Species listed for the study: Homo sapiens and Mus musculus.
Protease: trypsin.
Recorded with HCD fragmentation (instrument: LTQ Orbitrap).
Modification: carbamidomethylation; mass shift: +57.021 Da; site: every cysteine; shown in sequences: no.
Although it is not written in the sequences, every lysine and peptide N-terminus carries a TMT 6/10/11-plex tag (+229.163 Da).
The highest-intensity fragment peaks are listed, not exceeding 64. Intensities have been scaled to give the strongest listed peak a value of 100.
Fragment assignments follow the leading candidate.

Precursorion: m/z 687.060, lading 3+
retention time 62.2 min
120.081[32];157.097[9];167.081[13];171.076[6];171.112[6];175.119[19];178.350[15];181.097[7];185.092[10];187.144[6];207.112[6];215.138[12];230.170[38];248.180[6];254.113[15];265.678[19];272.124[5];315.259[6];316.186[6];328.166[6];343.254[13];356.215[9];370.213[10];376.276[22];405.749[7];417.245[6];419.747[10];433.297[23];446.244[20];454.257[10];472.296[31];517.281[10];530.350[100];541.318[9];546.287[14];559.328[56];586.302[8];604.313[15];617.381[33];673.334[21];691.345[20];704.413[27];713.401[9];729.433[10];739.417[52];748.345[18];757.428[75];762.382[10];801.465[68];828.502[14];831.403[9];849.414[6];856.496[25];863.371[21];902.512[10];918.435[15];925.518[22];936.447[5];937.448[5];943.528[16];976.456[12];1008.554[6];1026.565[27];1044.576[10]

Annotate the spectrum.
157.097 int(SP-CO) | 167.081 int(SP-H2O) | 185.092 int(SP) | 187.144 int(TL-CO) | 215.138 int(TL) | 230.170 cleaved tag | 254.113 int(PSS-H2O) | 265.678 y3 2+ | 272.124 int(PSS) | 315.259 a1 | 316.186 int(TLT) | 343.254 b1 | 376.276 y1 | 433.297 y2 | 472.296 b2 | 530.350 y3 | 541.318 b3-H2O | 559.328 b3 | 617.381 y4 | 704.413 y5 | 729.433 a5 | 739.417 b5-H2O | 757.428 b5 | 801.465 y6 | 828.502 a6 | 856.496 b6 | 902.512 y7 | 925.518 b7-H2O | 943.528 b7 | 1026.565 b8-H2O | 1044.576 b8

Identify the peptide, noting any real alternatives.
LESPTVSTLTPSSPGK (prob. 99%)

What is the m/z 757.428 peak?
m/z 757.428 is labelled b5, which refers to the first 5 residues (LESPT), charge 1+.

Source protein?
Pyrroline-5-carboxylate reductase 2 (PYCR2, Q96C36, Homo sapiens), residues 292 to 307.

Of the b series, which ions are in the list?
b1, b2, b3, b5, b6, b7 and b8.

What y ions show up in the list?
y1, y2, y3, y4, y5, y6 and y7.